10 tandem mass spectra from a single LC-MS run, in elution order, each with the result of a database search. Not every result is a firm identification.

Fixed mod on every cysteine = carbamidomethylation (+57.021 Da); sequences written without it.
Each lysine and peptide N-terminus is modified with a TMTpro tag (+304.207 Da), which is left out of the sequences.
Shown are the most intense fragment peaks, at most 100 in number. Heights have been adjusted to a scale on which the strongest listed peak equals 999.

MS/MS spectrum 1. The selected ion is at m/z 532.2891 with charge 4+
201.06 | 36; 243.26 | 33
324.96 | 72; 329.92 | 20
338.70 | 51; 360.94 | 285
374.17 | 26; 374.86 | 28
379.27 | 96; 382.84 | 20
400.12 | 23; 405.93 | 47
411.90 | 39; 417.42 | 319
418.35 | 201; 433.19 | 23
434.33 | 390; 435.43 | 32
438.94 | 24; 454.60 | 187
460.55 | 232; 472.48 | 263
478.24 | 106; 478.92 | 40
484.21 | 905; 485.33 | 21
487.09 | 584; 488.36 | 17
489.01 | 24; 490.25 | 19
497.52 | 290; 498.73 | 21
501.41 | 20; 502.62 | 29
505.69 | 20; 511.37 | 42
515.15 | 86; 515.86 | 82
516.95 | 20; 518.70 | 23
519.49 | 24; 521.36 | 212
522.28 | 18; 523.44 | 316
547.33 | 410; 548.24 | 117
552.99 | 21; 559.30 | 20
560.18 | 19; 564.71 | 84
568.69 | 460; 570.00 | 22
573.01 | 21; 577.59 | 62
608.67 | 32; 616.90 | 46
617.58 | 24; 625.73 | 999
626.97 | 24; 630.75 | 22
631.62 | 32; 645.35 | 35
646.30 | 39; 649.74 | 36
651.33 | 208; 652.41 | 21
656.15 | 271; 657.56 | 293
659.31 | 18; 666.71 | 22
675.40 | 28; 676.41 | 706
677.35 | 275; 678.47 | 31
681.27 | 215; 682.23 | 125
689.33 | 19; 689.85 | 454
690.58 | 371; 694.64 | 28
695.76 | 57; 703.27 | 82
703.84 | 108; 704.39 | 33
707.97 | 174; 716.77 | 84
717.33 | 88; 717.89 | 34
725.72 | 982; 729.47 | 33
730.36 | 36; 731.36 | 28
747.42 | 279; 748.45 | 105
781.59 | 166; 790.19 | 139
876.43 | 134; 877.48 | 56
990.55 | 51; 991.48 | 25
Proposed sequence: ELEAEN[+0.9840]YHDIKR
Probability: 85%
Modified residues: deamidation on N6
Mass error: -1.3 ppm
Backbone bonds with an ion: 6 of 11
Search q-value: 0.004
Source protein: Spectrin beta chain, non-erythrocytic 1 (Sptbn1, Q62261)
Protein's organism: Mus musculus
Order taken from the database: N6-D9, I10-R12
Fragment annotation:
  625.73 y7++
  725.72 y9++
  676.41 b3+
  487.09 y5++ or b6-H2O++
  568.69 y6++ or b7-H2O++
  547.33 b2+
  434.33 b1+
  690.58 y8++
  360.94 y3++
  747.42 b4+
  677.35 b3+ M+1
  781.59 y10-H2O++
  876.43 b5+
  548.24 b2+ M+1
  703.84 b9++
  748.45 b4+ M+1
  877.48 b5+ M+1
  729.47 b4-H2O+
  435.43 b1+ M+1

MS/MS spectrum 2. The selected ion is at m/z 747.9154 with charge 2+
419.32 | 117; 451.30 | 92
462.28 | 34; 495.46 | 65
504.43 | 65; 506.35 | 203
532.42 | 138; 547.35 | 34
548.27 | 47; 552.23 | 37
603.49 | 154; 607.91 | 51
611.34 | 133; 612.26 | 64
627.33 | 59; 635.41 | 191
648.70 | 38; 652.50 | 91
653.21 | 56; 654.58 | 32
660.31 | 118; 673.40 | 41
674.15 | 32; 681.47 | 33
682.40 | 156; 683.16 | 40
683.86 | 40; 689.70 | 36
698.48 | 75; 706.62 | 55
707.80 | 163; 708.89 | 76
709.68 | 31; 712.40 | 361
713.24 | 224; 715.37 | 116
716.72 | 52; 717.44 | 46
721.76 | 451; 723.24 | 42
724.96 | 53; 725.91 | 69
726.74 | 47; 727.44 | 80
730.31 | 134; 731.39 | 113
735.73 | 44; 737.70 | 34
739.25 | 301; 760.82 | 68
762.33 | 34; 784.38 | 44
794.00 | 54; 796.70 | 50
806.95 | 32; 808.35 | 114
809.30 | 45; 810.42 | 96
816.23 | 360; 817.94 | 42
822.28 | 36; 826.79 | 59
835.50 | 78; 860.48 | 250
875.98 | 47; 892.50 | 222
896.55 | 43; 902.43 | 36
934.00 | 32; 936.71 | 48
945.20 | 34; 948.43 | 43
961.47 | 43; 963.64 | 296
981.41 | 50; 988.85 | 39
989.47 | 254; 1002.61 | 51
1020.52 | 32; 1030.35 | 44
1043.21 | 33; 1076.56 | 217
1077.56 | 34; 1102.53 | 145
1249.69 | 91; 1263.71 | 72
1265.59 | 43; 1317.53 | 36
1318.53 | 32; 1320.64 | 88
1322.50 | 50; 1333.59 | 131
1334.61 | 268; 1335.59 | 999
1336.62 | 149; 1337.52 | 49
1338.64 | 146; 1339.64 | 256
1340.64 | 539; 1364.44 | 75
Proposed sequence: NLAGAEELFAR
Probability: 99%
Modified residues: only the fixed ones
Mass error: -0.0 ppm
Backbone bonds with an ion: 9 of 10
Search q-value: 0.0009
Order taken from the database: A5-E6
Fragment annotation:
  739.25 p-H2O++
  963.64 y9+
  989.47 b7+
  860.48 b6+
  892.50 y8+
  1076.56 y10+
  506.35 y4+
  635.41 y5+
  603.49 b3+
  1102.53 b8+
  532.42 b2+
  660.31 b4+
  419.32 b1+
  1249.69 b9+
  1320.64 b10+
  835.50 y7+
  504.43 a2+
  1077.56 y10+ M+1

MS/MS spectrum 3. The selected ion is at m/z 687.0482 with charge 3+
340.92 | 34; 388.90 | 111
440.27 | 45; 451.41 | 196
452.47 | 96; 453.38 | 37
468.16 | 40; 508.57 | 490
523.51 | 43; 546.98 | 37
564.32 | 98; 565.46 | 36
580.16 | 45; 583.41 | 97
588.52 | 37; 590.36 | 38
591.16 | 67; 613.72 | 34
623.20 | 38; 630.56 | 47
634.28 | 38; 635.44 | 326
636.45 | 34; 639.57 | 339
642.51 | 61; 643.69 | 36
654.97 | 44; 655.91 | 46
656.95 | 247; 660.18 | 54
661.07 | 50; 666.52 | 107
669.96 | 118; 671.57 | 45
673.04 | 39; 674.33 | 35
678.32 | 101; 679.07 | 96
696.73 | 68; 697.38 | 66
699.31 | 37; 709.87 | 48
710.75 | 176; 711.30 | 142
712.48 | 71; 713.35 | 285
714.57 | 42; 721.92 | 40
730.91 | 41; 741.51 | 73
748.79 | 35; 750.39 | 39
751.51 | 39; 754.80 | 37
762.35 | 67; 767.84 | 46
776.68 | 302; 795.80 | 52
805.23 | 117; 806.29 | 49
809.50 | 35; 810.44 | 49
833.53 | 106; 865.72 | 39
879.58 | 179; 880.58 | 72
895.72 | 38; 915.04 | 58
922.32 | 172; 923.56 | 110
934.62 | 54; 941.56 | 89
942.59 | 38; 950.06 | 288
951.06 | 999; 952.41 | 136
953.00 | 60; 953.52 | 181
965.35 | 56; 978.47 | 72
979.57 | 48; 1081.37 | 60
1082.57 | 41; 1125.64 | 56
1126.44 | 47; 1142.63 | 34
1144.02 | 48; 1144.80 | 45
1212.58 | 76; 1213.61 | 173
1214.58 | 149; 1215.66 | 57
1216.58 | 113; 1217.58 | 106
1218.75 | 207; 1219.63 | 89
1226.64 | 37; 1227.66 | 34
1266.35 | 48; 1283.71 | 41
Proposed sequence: FQVAEVFTGHMGK
Probability: 99%
Modified residues: only the fixed ones
Mass error: +0.5 ppm
Backbone bonds with an ion: 7 of 12
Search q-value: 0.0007
Source protein: ATP synthase F(1) complex catalytic subunit beta, mitochondrial (Atp5f1b, P56480)
Protein's organism: Mus musculus
Order taken from the database: F1-E5, V6-F7
Fragment annotation:
  508.57 y2+
  639.57 y3+
  776.68 y4+ or b11++
  451.41 y1+
  879.58 b5+
  711.30 b10++
  805.23 b12++
  833.53 y5+
  880.58 b5+ M+1
  1125.64 b7+
  934.62 y6+
  1283.71 b9+

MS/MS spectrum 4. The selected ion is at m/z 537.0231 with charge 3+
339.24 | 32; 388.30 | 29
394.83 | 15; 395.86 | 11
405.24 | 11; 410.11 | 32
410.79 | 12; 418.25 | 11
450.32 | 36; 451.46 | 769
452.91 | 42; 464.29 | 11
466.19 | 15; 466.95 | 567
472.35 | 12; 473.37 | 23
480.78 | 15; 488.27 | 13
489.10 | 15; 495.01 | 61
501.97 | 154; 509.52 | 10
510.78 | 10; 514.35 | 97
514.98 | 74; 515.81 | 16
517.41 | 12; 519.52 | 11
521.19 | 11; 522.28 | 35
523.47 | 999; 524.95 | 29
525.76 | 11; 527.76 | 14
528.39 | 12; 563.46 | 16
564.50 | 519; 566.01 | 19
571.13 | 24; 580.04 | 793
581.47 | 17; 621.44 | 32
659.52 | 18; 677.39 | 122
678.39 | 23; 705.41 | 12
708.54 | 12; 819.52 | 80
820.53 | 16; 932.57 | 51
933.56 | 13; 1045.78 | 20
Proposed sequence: LTSVNILLK
Probability: 99%
Modified residues: only the fixed ones
Mass error: +0.2 ppm
Backbone bonds with an ion: 6 of 8
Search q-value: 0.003
Order taken from the database: L1-S3
Fragment annotation:
  523.47 b7++
  580.04 b8++
  451.46 y1+
  466.95 b6++
  564.50 y2+
  501.97 y6++
  677.39 y3+
  514.35 b7-H2O++
  819.52 b5+
  932.57 b6+
  452.91 y5++
  339.24 y3++
  571.13 b8-H2O++
  678.39 y3+ M+1
  820.53 b5+ M+1
  933.56 b6+ M+1

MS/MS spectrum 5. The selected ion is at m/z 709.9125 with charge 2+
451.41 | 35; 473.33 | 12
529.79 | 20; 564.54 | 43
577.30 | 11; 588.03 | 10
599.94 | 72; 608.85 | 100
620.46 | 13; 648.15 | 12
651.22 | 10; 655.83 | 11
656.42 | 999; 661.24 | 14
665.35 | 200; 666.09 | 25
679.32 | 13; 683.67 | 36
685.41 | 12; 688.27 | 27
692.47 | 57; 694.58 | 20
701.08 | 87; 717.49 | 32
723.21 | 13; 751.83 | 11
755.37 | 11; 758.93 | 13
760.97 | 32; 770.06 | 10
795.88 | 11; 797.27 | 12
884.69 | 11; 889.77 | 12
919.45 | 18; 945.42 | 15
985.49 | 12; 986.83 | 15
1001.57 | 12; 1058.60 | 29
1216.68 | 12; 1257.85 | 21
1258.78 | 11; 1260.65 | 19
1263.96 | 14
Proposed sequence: ADLINNLGTIA
Probability: 90%
Modified residues: only the fixed ones
Mass error: +0.2 ppm
Backbone bonds with an ion: 2 of 10
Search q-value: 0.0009
Order taken from the database: A1-I4, N5-L7, G8-A11
Fragment annotation:
  701.08 p-H2O++
  717.49 b4+
  1058.60 b7+

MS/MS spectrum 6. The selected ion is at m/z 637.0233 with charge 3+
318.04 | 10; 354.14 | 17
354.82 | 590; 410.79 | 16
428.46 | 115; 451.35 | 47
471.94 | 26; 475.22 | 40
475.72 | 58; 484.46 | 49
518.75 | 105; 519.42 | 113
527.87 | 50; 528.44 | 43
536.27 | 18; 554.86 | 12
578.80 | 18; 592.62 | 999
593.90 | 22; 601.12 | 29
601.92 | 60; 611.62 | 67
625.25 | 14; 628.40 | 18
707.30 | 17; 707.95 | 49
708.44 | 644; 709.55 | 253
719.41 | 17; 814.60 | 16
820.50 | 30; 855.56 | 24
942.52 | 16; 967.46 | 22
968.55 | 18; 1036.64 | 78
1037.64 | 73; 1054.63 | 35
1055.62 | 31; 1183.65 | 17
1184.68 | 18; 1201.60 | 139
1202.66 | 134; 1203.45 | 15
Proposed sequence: PLGFTFSFPCK
Probability: 99%
Modified residues: only the fixed ones
Mass error: +0.8 ppm
Backbone bonds with an ion: 5 of 10
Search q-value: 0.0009
Order taken from the database: P1-T5, P9-C10
Fragment annotation:
  592.62 b8-H2O++
  708.44 y3+
  354.82 y3++
  709.55 y3+ M+1
  1201.60 b8+
  1202.66 b8+ M+1
  428.46 y4++
  518.75 b7-H2O++
  1036.64 b7-H2O+
  527.87 b7++
  484.46 b6++
  451.35 y1+
  475.22 b6-H2O++
  1054.63 b7+
  820.50 b5+
  471.94 y5++
  855.56 y4+
  967.46 b6+
  942.52 y5+

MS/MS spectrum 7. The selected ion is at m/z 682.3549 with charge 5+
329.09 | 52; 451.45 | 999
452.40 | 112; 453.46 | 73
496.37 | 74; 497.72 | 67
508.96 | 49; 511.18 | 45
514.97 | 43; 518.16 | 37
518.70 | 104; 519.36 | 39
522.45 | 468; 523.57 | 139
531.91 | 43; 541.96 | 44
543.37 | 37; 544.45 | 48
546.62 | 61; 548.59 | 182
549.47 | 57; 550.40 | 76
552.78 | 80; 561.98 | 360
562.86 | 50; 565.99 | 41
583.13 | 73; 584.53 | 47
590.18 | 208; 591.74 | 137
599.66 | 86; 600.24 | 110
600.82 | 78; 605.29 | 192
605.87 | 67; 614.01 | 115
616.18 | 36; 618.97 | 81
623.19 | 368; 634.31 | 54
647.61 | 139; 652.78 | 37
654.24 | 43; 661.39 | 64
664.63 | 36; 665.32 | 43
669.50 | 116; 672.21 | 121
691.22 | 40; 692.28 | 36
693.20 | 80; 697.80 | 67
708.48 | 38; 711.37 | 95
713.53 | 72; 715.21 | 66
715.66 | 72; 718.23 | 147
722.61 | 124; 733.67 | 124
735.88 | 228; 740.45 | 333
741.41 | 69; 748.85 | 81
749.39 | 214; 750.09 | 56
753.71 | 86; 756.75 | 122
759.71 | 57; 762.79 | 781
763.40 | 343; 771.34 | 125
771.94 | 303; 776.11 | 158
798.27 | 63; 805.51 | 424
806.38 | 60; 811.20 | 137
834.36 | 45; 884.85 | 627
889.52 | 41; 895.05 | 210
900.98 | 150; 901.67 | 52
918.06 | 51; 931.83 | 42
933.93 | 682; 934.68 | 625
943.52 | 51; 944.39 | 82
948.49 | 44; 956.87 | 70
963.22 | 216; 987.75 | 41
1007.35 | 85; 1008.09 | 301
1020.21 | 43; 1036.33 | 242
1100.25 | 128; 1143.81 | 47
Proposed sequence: SGPFGQIFRPDNFVFGQSGAGNN[+0.9840]WAK
Probability: 60%
Other contenders: SGPFGQIFRPDNFVFGQSGAGN[+0.9840]NWAK, probability 35%
The doubt is over which residue is modified.
Fragment annotation (first sequence):
  451.45 y1+
  933.93 b14++
  884.85 b13++
  522.45 y2+
  805.51 y4-H2O+
  561.98 y8++
  1036.33 b16++
  605.29 y9++
  523.57 y2+ M+1
  811.20 b12++
  1100.25 b17++
  669.50 y10++
  452.40 y1+ M+1
  693.20 b4+
  806.38 y4-H2O+ M+1
  708.48 y3+

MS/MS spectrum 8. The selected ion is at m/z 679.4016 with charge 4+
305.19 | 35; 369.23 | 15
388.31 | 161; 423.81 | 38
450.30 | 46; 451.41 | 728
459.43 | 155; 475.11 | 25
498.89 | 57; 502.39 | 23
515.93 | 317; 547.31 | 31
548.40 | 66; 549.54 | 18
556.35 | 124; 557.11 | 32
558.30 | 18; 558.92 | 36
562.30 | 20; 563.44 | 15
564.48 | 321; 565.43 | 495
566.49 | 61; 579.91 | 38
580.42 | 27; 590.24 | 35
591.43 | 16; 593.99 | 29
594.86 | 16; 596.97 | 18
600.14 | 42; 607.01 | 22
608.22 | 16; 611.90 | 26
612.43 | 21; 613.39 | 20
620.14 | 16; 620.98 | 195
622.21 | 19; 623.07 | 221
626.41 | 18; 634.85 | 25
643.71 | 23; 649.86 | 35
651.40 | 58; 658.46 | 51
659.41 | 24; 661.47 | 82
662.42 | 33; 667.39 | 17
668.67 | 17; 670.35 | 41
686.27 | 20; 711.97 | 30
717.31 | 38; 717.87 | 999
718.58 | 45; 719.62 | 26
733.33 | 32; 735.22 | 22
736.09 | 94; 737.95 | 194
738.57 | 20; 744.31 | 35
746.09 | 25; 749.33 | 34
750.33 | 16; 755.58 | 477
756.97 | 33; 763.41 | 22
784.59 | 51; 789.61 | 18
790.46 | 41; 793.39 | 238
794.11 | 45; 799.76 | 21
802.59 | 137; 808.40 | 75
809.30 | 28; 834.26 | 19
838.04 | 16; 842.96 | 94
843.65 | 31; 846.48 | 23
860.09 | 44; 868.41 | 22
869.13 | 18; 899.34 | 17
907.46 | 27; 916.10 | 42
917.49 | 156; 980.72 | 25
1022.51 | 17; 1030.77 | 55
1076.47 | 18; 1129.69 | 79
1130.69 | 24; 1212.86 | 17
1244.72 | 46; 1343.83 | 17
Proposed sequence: LADELALVDVMEDKLK
Probability: 99%
Modified residues: only the fixed ones
Mass error: +0.6 ppm
Backbone bonds with an ion: 10 of 15
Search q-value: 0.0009
Source protein: L-lactate dehydrogenase A chain (Ldha, P06151)
Protein's organism: Mus musculus
Order taken from the database: L1-E4, V10-M11, D13-K14
Fragment annotation:
  451.41 y1+
  565.43 b8++
  564.48 y2+
  515.93 b7++
  793.39 y8++ or b12-H2O++
  623.07 b9++
  620.98 y5++
  737.95 b11++
  917.49 b6+
  459.43 b6++
  802.59 b12++
  556.35 y4++ or b8-H2O++
  842.96 y9++
  736.09 y7++
  661.47 y12+++
  1129.69 b8+
  1030.77 b7+
  1244.72 b9+
  733.33 b4+
  1130.69 b8+ M+1
  846.48 b5+

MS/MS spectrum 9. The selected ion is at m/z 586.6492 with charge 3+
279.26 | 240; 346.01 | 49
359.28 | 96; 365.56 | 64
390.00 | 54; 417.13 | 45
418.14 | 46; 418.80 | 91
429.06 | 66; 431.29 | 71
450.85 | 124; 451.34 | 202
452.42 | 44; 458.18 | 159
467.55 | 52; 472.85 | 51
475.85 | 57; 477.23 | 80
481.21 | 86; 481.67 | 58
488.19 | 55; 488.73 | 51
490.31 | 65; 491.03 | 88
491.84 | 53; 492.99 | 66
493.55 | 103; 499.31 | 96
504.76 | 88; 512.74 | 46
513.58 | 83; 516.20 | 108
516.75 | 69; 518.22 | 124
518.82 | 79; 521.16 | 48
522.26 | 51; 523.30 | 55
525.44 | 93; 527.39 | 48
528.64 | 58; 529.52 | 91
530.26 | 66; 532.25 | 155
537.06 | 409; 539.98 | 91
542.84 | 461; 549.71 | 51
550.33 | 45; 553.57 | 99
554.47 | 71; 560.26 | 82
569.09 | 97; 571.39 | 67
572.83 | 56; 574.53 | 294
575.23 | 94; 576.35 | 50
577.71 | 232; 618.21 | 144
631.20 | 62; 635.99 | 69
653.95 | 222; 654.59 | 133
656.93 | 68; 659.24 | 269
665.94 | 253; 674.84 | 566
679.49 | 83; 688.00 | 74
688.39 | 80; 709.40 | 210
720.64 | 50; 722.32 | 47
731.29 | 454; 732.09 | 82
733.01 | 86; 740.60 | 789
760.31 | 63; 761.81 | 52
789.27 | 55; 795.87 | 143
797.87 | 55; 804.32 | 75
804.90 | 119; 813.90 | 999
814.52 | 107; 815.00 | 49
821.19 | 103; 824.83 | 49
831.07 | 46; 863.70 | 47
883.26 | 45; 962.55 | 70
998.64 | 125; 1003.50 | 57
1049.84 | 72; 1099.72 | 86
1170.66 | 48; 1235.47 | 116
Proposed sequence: IIGATDSSGELMFL
Probability: 90%
Modified residues: only the fixed ones
Mass error: +0.9 ppm
Backbone bonds with an ion: 9 of 13
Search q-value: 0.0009
Order taken from the database: I1-G3, D6-S7, G9-E10
Fragment annotation:
  813.90 b13++
  740.60 b12++
  674.84 b11++
  731.29 b12-H2O++
  665.94 b11-H2O++
  279.26 y2+
  709.40 y6+
  998.64 y9+
  525.44 b8++
  1099.72 y10+
  962.55 b7+
  523.30 y4+
  1170.66 y11+

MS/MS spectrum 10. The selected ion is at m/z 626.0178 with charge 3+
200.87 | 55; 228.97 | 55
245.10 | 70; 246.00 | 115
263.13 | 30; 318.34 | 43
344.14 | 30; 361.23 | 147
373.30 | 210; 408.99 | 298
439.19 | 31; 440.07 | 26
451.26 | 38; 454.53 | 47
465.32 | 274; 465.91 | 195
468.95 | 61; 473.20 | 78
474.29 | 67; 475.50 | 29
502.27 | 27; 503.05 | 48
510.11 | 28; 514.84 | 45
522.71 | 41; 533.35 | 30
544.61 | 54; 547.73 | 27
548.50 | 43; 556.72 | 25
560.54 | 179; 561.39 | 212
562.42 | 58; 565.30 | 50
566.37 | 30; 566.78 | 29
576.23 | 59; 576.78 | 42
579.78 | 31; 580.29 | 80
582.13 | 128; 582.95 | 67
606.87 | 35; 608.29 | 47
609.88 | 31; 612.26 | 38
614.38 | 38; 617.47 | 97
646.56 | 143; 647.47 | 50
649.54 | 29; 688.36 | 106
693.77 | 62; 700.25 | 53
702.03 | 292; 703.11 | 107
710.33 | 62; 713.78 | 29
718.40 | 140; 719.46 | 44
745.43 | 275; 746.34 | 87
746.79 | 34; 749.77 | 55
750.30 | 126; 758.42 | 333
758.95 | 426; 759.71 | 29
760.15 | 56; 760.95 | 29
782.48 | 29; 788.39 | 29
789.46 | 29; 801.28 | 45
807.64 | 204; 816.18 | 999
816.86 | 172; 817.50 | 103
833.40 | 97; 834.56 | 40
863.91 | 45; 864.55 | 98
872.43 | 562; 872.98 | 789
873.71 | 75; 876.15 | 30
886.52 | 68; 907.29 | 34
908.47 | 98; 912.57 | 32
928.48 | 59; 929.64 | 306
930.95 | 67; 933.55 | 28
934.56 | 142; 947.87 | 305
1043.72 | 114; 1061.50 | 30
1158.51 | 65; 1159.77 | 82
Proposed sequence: VEIVAINDPFIDLN
Probability: 99%
Modified residues: only the fixed ones
Mass error: +0.1 ppm
Backbone bonds with an ion: 11 of 13
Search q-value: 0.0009
Order taken from the database: V1-E2, P9-F10
Fragment annotation:
  816.18 b12++
  872.98 b13++
  758.42 b11++
  929.64 b6+
  408.99 b5++
  702.03 b10++
  745.43 b4+
  465.32 b6++ or y8-H2O++
  373.30 b4++
  361.23 y3+
  646.56 b3+
  718.40 y6+
  246.00 y2+
  1043.72 b7+
  833.40 y7+
  746.34 b4+ M+1
  647.47 b3+ M+1
  719.46 y6+ M+1
  834.56 y7+ M+1
  533.35 b2+

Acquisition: The sample under study is from Mus musculus. Proteomics part of a multi-omics study of retinal aging across nine genetically diverse mouse strains (C57BL/6J, 129S1/SvImJ, NZO/HlLtJ, WSB/EiJ, CAST/EiJ, PWK/PhJ, NOD/ShiLtJ, A/J, BALB/cJ) at 4, 12 and 18+ months in both sexes. Retinal samples were randomized into TMTpro 16-plex multiplexes with a pooled carrier channel, so each run mixes strains and ages. Experimental condition: material: retina; mixed conditions: nine mouse strains at 4, 12 and 18 months, both sexes, plus pooled carrier channel. The proteins were cleaved with trypsin. How were the spectra acquired? On Orbitrap Eclipse, using CID. Expect fragment mass errors of up to 0.5 m/z.